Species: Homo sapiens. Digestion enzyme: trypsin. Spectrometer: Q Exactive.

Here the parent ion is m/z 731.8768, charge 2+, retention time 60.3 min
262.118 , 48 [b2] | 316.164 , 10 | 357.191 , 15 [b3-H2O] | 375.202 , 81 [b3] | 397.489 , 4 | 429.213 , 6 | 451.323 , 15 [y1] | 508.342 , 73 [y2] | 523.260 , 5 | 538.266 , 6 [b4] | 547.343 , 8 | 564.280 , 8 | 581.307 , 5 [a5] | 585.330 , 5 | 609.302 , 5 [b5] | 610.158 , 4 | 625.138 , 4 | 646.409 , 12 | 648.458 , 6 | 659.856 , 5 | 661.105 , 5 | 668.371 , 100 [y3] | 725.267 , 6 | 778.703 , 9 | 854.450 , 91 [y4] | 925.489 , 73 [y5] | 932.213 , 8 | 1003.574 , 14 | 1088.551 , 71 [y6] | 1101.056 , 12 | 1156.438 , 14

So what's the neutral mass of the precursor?
That works out to 1461.739 Da: (m/z − 1.00728) × 2.

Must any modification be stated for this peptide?
Yes, record carbamidomethylation on C7 and a TMTpro tag on K9.

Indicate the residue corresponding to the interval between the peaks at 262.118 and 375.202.
Gap of 113.084 observed, consistent with residue mass 113.084 for leucine or isoleucine (L/I).

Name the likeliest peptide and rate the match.
NFLYAWC[Carbamidomethyl]GK[TMTpro]
Certainty: 99%
Not ruled out: none found